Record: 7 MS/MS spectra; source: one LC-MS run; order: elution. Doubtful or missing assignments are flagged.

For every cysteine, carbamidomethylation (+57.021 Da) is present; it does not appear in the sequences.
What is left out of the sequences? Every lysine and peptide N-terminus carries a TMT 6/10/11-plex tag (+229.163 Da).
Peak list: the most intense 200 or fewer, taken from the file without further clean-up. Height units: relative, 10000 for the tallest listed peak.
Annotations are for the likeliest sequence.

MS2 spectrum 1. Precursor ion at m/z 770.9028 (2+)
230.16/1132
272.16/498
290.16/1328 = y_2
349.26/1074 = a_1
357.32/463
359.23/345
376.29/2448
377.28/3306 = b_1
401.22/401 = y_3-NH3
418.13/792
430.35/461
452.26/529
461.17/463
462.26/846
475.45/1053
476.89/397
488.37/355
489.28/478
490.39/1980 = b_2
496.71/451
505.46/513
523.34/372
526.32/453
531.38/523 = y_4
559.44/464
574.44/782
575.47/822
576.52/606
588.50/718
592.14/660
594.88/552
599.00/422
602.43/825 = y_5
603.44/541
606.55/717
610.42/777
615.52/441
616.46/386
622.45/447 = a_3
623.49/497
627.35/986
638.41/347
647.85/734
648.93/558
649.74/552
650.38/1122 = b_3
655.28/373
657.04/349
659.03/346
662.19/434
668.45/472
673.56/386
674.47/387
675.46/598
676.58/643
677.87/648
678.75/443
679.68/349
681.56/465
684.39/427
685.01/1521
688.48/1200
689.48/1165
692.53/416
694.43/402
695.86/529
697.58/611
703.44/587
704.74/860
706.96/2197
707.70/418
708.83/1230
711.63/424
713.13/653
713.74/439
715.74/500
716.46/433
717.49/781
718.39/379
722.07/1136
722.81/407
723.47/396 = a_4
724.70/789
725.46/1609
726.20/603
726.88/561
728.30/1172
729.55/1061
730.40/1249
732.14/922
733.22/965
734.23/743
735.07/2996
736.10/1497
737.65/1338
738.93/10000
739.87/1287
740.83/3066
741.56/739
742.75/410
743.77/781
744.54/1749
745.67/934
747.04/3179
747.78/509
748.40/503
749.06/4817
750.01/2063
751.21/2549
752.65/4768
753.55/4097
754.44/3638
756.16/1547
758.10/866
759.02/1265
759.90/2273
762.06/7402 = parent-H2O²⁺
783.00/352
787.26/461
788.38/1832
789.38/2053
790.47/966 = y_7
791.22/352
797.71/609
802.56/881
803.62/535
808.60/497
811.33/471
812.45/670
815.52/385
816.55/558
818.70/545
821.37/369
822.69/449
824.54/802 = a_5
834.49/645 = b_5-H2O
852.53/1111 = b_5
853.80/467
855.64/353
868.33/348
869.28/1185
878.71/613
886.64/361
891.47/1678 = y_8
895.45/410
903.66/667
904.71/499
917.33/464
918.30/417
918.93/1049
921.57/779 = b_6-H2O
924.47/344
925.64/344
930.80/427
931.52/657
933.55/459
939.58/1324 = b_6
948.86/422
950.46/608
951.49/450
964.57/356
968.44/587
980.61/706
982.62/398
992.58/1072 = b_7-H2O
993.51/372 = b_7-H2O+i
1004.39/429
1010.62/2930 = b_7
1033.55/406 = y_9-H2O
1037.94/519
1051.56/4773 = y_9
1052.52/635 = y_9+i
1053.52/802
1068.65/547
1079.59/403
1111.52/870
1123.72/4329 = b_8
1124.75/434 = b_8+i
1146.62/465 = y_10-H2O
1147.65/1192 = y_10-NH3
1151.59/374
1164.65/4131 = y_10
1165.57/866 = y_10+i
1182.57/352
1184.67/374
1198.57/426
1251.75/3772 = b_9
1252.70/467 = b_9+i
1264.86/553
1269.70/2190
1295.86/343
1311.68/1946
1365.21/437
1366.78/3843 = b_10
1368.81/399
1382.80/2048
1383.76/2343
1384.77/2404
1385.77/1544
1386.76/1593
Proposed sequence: FICTTSAIQN(+0.98)R (prob. 0.98)
Calculated monoisotopic mass: 1539.7918 Da
Precursor mass error: -0.5 ppm
Intensity explained: 26%
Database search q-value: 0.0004
Protein's organism: Homo sapiens
Order not shown by the fragments: none

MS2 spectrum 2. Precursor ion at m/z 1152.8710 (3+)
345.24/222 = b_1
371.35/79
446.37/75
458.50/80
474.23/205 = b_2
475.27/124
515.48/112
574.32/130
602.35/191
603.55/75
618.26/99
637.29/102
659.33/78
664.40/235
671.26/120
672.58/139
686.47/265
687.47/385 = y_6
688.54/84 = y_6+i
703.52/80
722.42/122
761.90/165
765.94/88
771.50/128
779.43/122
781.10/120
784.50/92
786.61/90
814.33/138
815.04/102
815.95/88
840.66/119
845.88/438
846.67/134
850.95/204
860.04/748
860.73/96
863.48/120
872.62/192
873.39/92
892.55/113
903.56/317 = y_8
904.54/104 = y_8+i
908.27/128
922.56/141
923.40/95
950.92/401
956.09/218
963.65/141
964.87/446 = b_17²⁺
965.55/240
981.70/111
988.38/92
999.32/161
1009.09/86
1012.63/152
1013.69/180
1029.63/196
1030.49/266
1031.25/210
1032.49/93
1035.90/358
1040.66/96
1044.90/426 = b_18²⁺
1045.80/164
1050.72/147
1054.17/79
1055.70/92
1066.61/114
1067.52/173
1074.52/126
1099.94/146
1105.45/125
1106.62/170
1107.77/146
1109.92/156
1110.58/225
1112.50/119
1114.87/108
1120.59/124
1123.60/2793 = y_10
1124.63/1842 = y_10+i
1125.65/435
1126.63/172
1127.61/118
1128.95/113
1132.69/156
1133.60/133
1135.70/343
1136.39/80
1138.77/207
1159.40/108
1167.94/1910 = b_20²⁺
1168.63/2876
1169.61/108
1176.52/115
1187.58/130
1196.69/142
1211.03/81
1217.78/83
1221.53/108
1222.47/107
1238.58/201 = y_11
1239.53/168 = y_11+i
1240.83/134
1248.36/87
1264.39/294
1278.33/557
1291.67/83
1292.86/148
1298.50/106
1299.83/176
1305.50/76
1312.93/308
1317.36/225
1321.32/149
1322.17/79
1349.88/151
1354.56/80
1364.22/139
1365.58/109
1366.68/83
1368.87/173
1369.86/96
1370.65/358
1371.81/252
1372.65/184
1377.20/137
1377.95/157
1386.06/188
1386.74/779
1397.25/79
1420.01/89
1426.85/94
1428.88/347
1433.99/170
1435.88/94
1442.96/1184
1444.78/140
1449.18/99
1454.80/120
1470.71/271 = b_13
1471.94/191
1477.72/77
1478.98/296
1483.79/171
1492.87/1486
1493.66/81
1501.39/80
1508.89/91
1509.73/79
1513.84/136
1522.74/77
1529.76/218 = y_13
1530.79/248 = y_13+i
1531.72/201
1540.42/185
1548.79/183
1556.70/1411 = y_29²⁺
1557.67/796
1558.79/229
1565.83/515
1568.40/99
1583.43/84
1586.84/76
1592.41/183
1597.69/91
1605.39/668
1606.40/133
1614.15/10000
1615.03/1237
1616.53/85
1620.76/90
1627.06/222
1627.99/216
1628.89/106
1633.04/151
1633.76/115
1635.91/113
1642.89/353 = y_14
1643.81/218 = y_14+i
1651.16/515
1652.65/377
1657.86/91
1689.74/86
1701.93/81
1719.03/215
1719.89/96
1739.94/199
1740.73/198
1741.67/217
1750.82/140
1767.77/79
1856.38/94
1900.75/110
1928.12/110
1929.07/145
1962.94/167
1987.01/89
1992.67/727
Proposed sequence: DEGATGLRPSGTVSCPICMDGYSEIVQN(+0.98)GR (prob. 0.85); alternatively DEGATGLRPSGTVSCPICMDGYSEIVQ(+0.98)NGR (prob. 0.10)
Calculated monoisotopic mass: 3455.5958 Da
Precursor mass error: -1.4 ppm
Intensity explained: 20%
Protein's organism: Homo sapiens
Order not shown by the fragments: G3-V13, S14-P16, G21-Y22, S23-E24, I25-R30

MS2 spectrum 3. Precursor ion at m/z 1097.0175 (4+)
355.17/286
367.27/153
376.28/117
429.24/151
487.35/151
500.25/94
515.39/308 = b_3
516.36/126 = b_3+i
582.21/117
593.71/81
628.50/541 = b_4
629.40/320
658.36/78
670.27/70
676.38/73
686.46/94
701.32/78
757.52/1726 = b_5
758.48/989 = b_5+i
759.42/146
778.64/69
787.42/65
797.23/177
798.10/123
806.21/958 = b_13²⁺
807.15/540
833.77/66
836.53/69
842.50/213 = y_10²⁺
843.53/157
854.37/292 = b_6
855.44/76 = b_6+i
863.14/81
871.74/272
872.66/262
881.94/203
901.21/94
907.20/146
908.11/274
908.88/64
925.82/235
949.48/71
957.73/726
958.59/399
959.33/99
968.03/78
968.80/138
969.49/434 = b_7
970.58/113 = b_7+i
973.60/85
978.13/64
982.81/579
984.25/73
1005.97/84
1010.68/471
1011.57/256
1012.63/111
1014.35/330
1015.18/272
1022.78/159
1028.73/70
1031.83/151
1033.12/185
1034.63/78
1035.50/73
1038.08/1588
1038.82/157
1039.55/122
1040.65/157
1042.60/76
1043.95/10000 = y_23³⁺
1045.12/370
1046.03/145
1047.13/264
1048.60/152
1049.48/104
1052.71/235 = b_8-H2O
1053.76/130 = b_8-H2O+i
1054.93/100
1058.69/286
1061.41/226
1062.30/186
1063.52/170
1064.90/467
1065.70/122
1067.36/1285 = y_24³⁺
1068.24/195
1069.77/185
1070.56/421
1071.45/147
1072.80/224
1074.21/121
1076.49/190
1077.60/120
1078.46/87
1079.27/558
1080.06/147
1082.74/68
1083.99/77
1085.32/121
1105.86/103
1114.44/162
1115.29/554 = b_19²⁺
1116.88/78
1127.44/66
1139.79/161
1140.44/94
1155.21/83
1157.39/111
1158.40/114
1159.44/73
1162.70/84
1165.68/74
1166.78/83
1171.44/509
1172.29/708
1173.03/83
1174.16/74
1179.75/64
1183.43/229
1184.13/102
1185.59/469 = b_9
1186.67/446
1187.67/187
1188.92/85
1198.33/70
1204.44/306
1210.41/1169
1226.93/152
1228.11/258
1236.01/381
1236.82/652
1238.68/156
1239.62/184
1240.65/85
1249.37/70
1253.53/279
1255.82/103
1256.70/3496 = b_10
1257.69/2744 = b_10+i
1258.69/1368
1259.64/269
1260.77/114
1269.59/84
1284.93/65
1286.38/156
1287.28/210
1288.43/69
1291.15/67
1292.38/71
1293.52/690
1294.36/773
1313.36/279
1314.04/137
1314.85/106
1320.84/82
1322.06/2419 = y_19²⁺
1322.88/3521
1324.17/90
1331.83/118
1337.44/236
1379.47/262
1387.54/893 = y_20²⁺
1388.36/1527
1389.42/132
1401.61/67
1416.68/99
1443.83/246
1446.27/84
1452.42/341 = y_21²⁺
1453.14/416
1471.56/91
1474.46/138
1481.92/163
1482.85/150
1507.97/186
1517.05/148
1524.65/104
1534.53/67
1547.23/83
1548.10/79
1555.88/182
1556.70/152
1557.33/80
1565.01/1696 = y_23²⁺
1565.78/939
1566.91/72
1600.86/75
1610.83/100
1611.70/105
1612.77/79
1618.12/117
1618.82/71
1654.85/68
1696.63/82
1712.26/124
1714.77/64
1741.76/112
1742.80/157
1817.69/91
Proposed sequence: EGVIEPDTDAPQEMGDEN(+0.98)AEITEEMM(+15.99)DQANDKK picked at isotope +1 (prob. 0.40); alternatively EGVIEPDTDAPQEMGDENAEITEEMM(+15.99)DQAN(+0.98)DKK picked at isotope +1 (prob. 0.30); alternatively EGVIEPDTDAPQEMGDENAEITEEMM(+15.99)DQ(+0.98)ANDKK picked at isotope +1 (prob. 0.10); alternatively EGVIEPDTDAPQEMGDENAEITEEMM(+15.99)DQANDKK picked at isotope +2 (prob. 0.05); alternatively anything else (prob. 0.15)
Protein's organism: Homo sapiens

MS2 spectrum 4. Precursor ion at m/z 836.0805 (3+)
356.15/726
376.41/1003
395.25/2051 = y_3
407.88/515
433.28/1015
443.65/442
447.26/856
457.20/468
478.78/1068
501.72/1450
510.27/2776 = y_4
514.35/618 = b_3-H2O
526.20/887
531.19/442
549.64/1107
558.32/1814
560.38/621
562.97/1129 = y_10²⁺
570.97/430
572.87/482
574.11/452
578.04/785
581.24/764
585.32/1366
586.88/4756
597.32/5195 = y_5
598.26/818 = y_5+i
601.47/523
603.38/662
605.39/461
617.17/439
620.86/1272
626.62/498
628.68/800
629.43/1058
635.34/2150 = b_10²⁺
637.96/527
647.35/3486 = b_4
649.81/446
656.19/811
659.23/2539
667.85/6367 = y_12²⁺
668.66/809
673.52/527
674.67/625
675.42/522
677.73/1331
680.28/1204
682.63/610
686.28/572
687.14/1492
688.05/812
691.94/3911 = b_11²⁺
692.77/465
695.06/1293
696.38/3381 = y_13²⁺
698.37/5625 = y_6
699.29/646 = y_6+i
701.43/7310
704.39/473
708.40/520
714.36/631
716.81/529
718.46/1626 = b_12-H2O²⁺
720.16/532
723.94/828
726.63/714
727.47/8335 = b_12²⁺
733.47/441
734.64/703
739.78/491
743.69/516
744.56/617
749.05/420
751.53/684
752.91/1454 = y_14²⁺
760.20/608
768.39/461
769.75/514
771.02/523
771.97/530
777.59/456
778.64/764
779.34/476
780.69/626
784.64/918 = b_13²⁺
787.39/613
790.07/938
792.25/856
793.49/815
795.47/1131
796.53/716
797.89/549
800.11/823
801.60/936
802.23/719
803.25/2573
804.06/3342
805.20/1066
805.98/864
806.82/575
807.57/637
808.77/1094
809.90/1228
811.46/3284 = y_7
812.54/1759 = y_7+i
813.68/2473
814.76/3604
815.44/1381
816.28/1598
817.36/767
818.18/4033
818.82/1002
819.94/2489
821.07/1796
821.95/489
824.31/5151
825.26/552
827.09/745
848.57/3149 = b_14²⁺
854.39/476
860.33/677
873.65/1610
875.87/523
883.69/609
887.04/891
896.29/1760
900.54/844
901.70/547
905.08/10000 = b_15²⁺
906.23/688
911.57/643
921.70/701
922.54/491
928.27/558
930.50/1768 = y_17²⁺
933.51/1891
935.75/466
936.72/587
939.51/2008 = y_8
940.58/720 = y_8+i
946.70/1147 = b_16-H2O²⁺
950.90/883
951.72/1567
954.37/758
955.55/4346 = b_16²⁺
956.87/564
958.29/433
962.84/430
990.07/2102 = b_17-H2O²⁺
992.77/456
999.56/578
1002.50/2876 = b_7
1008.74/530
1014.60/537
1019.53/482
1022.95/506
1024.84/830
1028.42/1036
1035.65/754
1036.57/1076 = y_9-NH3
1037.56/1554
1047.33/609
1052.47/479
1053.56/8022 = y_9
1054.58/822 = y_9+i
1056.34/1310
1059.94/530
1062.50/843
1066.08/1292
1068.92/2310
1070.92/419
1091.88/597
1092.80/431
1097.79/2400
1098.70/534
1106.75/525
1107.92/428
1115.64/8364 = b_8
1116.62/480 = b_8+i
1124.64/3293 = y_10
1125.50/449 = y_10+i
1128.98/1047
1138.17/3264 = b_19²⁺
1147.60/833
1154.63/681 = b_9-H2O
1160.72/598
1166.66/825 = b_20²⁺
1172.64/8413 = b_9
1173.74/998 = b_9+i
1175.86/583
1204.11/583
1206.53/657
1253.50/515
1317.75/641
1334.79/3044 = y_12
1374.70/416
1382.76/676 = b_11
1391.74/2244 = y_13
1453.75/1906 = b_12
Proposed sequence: SNTS(+27.99)PEELGPLANQLTSDYGR (prob. 0.35); alternatively S(+27.99)NTSPEELGPLANQLTSDYGR (prob. 0.30); alternatively SNT(+27.99)SPEELGPLANQLTSDYGR (prob. 0.25)
Protein's organism: Homo sapiens

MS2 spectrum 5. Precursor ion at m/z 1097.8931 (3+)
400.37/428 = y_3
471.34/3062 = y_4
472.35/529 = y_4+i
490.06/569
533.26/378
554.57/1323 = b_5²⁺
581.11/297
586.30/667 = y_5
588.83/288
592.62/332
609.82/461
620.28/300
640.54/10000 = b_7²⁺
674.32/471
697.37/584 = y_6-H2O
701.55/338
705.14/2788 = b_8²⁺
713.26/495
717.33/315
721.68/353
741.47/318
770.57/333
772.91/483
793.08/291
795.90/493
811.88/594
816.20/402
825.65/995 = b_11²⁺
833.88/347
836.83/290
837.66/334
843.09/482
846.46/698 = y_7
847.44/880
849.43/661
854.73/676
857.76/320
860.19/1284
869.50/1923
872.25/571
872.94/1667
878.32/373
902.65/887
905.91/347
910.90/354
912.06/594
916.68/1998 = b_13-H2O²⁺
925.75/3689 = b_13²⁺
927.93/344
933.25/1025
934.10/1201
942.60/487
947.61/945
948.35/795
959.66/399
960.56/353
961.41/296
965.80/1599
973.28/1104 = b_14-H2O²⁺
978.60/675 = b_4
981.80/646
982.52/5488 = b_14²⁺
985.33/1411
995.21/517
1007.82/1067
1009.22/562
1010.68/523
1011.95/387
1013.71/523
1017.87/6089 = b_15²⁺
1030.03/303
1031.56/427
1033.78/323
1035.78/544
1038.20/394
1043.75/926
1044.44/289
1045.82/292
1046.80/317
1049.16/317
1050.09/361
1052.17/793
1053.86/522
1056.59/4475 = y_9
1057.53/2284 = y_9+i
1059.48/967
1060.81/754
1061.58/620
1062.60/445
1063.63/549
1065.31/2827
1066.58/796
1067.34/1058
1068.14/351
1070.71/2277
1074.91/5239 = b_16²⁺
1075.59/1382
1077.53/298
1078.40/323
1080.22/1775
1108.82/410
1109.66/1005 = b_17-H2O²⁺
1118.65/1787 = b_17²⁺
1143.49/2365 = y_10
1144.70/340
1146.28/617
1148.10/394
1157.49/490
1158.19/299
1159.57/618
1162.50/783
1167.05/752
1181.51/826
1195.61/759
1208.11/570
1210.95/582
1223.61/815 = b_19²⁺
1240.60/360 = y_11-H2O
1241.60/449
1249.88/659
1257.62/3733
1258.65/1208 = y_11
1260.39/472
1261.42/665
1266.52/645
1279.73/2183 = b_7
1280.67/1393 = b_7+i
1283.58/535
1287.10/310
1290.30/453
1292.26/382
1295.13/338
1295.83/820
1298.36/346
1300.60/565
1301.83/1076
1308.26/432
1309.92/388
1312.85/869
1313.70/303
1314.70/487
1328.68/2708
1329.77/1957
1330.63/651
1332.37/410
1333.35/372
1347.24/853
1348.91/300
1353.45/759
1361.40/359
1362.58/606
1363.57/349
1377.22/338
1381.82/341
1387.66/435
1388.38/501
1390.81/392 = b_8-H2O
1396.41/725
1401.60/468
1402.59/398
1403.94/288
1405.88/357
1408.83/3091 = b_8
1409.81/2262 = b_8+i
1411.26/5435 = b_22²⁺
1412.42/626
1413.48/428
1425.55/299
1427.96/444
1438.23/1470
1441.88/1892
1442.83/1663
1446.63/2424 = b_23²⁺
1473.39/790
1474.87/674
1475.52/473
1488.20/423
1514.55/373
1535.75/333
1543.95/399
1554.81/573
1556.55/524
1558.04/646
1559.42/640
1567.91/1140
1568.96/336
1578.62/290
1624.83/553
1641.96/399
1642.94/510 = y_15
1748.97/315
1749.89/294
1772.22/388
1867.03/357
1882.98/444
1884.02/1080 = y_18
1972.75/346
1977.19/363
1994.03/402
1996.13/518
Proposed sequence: VYKEEGDEPGSSLLAN(+0.98)SPLMEDAPQR (prob. 0.80); alternatively VYKEEGDEPGSSLLANSPLMEDAPQR picked at isotope +1 (prob. 0.05)
Protein's organism: Homo sapiens

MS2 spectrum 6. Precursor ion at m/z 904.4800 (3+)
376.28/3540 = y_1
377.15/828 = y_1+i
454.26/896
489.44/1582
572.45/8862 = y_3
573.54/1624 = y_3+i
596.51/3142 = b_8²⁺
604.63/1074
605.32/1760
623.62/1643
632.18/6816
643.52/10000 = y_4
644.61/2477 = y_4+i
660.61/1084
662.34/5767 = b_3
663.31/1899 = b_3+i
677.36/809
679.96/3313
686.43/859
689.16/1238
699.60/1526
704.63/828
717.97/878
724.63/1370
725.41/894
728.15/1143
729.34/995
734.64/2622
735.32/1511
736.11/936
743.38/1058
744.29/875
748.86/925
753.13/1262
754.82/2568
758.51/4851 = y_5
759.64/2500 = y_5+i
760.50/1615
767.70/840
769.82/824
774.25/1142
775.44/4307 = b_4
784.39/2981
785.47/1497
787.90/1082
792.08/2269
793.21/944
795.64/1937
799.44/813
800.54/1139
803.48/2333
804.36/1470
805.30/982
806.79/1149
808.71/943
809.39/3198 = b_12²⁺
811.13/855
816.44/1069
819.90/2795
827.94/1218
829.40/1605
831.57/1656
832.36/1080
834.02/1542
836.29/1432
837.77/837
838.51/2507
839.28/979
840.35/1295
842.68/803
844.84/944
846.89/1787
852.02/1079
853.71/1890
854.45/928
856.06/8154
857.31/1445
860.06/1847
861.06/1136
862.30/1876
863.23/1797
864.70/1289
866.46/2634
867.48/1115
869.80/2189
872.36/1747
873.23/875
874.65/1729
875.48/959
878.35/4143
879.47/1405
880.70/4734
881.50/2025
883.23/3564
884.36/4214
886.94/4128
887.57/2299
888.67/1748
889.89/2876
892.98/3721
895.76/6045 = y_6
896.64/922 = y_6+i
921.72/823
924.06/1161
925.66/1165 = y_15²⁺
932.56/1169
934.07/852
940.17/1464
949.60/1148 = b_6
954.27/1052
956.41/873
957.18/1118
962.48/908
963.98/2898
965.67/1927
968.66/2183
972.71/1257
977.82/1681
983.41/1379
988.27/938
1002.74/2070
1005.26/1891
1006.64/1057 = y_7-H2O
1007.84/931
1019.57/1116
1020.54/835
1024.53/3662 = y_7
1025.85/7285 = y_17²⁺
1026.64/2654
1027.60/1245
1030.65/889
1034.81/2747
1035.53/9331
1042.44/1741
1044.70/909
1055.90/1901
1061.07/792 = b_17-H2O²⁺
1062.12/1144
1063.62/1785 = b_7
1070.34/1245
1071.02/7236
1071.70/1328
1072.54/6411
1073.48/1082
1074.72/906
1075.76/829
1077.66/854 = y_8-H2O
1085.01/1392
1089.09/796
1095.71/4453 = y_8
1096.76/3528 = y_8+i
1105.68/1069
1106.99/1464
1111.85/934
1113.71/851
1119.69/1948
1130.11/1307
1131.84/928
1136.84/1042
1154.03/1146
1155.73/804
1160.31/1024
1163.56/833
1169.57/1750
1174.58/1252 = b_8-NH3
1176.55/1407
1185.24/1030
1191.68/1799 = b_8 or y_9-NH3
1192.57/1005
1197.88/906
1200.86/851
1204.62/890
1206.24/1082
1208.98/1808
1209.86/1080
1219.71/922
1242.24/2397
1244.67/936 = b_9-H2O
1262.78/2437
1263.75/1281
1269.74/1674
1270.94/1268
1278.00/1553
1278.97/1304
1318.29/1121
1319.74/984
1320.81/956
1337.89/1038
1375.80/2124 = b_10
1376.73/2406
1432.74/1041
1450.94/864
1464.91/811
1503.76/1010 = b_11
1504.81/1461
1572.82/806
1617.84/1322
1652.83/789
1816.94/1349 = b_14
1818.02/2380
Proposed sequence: MWDLSSNQAIQIAQ(+0.98)HDAPVK (prob. 0.90)
Calculated monoisotopic mass: 2710.4154 Da
Precursor mass error: +1.0 ppm
Intensity explained: 25%
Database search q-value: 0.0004
Protein's organism: Homo sapiens
Order not shown by the fragments: M1-D3, A9-I10, P18-V19

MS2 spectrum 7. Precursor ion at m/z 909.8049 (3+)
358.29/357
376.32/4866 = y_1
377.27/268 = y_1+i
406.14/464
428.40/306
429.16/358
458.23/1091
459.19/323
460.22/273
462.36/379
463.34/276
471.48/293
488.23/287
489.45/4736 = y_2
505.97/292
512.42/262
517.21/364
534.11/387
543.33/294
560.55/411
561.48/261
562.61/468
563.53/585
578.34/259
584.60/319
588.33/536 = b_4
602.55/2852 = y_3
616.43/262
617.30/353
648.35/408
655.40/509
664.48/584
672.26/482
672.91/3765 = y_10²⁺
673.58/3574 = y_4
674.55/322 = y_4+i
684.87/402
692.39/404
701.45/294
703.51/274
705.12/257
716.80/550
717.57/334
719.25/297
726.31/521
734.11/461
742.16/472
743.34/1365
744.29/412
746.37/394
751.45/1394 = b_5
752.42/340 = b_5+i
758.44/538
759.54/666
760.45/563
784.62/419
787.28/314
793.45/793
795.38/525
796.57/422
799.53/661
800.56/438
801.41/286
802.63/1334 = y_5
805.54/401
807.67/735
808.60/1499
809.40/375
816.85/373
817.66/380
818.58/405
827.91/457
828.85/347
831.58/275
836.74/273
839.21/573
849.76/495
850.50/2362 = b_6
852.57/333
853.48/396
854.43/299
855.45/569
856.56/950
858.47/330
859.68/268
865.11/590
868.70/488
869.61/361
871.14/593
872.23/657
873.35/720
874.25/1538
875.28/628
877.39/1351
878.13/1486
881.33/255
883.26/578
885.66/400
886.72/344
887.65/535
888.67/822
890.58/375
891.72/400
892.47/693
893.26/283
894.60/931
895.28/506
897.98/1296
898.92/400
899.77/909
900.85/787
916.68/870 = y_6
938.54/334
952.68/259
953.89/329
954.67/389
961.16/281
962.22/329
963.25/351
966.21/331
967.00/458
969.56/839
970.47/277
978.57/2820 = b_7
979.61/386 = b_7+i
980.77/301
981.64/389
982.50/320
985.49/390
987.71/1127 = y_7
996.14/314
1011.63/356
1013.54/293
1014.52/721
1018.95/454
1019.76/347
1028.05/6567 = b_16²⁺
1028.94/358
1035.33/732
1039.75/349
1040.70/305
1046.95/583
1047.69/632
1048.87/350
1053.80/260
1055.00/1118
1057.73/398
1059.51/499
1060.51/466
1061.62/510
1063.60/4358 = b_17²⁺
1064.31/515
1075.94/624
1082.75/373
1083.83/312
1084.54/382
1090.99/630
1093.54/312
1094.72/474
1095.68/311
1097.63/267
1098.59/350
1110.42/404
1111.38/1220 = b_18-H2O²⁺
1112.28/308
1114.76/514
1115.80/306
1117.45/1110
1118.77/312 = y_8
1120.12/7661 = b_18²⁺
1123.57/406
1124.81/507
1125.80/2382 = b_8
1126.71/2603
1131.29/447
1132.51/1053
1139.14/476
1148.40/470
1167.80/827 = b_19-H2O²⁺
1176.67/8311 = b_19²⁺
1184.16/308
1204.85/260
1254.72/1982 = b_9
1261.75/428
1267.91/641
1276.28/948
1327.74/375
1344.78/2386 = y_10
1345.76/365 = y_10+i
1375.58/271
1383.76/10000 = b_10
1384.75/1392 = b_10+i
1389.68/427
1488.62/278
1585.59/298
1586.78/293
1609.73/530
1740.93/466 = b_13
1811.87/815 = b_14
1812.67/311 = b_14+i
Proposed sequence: TGEAYVQFEEPEMANQ(+0.98)ALLK (prob. 0.90); alternatively TGEAYVQFEEPEMAN(+0.98)QALLK (prob. 0.05)
Calculated monoisotopic mass: 2726.3879 Da
Precursor mass error: +1.8 ppm
Intensity explained: 49%
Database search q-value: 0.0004
Protein's organism: Homo sapiens
Order not shown by the fragments: T1-A4, P11-E12

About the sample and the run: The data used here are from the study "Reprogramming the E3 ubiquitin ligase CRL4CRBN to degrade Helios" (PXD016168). The specimen is from Homo sapiens. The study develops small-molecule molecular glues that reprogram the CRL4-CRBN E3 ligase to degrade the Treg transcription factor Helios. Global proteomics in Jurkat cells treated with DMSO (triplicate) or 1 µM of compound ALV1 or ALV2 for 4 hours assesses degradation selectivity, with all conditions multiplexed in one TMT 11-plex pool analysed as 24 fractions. The sample: run type: fraction series; strain: Jurkat; material: cells; health: T-cell acute lymphoblastic leukemia cell line; time: 4 hours; tmt channels: vehicle (DMSO) x3, ALV1 1 µM, ALV2 1 µM; fraction: 21. Enzyme used for proteolysis: trypsin. Instrument: Orbitrap Fusion Lumos; fragmentation: CID. MS2 resolution: low (0.5 m/z tolerance).